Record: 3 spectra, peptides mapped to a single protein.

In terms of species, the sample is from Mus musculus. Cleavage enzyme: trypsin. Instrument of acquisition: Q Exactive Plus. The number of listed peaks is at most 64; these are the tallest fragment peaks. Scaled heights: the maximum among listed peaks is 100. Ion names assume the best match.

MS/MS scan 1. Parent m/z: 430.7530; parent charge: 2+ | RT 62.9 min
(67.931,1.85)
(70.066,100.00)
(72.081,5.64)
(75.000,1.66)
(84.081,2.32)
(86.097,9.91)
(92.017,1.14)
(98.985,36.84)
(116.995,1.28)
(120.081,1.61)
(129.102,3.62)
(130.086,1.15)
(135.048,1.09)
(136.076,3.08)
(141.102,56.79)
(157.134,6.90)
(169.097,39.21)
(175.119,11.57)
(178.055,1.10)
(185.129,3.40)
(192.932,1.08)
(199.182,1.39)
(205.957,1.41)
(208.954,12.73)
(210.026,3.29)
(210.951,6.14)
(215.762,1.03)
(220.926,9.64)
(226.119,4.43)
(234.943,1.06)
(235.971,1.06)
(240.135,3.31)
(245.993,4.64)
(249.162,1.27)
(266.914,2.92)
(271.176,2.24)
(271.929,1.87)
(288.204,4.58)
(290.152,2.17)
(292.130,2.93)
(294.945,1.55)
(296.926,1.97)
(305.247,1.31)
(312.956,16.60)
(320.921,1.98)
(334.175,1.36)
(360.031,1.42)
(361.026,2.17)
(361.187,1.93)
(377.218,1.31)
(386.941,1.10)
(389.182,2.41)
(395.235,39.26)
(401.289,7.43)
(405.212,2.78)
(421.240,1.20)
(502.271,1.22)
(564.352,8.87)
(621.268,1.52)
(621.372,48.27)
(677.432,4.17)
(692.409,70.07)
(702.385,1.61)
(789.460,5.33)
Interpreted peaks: 70.066 -> imm P, 86.097 -> imm L/I, 136.076 -> imm Y, 141.102 -> a2, 169.097 -> b2, 175.119 -> y1, 226.119 -> internal PAG, 240.135 -> b3, 271.176 -> y2-17, 288.204 -> y2, 292.130 -> internal AGY, 334.175 -> internal GYI, 389.182 -> internal PAGY, 395.235 -> y7^2, 401.289 -> y3, 405.212 -> internal AGYI, 564.352 -> y4, 621.372 -> y5, 692.409 -> y6, 789.460 -> y7
ID: APAGYIIR (0.99)

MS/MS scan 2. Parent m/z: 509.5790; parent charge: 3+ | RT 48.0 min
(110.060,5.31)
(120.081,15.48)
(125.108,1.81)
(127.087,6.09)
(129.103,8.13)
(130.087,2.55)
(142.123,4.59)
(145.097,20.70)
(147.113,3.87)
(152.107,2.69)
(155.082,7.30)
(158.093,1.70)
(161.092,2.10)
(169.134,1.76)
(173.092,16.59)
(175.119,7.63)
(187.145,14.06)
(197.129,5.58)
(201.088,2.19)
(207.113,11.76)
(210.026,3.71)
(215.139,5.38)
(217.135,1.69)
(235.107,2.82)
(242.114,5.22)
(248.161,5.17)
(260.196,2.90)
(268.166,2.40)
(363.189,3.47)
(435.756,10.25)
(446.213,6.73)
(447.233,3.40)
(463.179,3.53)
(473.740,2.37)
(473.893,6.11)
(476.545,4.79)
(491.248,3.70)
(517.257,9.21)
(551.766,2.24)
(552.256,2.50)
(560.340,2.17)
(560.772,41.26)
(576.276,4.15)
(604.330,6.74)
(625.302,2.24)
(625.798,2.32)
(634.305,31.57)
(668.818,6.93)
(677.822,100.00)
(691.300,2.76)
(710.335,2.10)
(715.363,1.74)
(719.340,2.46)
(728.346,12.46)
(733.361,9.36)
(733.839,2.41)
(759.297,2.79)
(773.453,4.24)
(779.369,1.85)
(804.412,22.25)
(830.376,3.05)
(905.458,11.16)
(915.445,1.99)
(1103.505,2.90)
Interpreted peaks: 120.081 -> imm F, 145.097 -> a2, 155.082 -> b2-18, 158.093 -> y1-17, 173.092 -> b2, 175.119 -> y1, 207.113 -> internal SF-28, 235.107 -> internal SF, 242.114 -> b3-18, 447.233 -> y4, 473.740 -> y8^2, 517.257 -> y9^2, 551.766 -> y10-18^2, 552.256 -> y10-17^2, 560.772 -> y10^2, 576.276 -> y5, 625.302 -> y11-18^2, 625.798 -> y11-17^2, 634.305 -> y11^2, 668.818 -> y12-18^2, 677.822 -> y12^2, 691.300 -> y6, 719.340 -> y13-18^2, 728.346 -> y13^2, 830.376 -> y7-17, 1103.505 -> y10-17
ID: ATSFSSVRDESNAR (0.99)
Probably mixed in: LTAELQDTK (2+, m/z 509.78): 147.113 -> y1, 215.139 -> b2, 248.161 -> y2, 363.189 -> y3, 491.248 -> y4, 604.330 -> y5, 804.412 -> y7, 905.458 -> y8

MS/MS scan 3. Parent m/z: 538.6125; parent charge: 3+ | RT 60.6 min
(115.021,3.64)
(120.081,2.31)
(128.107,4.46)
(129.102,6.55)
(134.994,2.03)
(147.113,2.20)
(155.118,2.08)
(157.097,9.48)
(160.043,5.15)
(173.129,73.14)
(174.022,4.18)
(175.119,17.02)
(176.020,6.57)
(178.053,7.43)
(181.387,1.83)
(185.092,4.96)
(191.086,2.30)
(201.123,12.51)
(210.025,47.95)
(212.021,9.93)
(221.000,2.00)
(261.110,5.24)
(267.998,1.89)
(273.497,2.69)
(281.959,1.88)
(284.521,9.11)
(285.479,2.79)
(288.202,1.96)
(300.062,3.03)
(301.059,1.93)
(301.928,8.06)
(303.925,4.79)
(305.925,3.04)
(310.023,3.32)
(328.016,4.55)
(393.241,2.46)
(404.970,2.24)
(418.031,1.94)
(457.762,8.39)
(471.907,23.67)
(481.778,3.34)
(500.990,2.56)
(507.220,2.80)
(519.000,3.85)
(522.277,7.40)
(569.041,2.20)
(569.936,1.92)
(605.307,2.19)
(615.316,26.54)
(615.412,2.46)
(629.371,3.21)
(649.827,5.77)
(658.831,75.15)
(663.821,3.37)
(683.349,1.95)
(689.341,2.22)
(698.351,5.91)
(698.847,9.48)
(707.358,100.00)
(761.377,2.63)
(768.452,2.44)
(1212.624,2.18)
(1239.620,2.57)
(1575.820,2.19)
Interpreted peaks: 157.097 -> internal PS-28, 173.129 -> a2, 175.119 -> y1, 185.092 -> internal PS, 201.123 -> b2, 288.202 -> y2, 393.241 -> y6^2, 457.762 -> y7^2, 471.907 -> y12^3, 615.316 -> y10^2, 629.371 -> y5, 649.827 -> y11-18^2, 658.831 -> y11^2, 663.821 -> b12^2, 698.351 -> y12-18^2, 698.847 -> y12-17^2, 707.358 -> y12^2, 768.452 -> y6-17
ID: TVPSGEEERNNILR (0.99)

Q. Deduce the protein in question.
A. Zinc finger protein 185 (Zfp185, G5E8W8).

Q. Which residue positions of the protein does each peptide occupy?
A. TVPSGEEERNNILR (14-27), ATSFSSVRDESNAR (62-75), APAGYIIR (81-88).

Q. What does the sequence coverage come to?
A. 7% (36 of 486 residues).